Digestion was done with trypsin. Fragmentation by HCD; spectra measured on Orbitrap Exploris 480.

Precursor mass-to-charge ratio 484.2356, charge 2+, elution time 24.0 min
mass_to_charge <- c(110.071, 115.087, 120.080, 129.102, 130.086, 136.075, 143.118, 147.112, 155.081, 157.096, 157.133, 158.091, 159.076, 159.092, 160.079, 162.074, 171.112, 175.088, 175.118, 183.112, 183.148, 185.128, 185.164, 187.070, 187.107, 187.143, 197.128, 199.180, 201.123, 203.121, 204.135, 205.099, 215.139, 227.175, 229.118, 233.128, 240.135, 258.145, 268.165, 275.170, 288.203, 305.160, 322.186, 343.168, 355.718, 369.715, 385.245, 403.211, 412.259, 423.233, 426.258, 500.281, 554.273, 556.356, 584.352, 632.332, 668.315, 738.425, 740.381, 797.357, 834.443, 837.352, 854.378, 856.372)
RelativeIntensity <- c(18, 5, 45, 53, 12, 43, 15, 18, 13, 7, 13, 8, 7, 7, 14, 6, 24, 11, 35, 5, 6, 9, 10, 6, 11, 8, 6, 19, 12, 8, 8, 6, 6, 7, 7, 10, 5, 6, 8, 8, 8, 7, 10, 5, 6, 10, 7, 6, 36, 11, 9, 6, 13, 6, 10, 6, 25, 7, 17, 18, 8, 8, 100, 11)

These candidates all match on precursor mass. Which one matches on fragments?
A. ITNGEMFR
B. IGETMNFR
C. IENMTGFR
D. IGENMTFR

D fits best. Looking at matched b and y ions, we get 4 for A, 6 for B, 3 for C and 8 for D.

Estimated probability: 99%
Ion assignments:
y1	175.118
y2	322.186
y3	423.233
y4	554.273
y5	668.315
y6	797.357
y7	854.378
b2	171.112
y1-NH3	158.091
y2-NH3	305.160
y7-NH3	837.352
a2	143.118
immonium F	120.080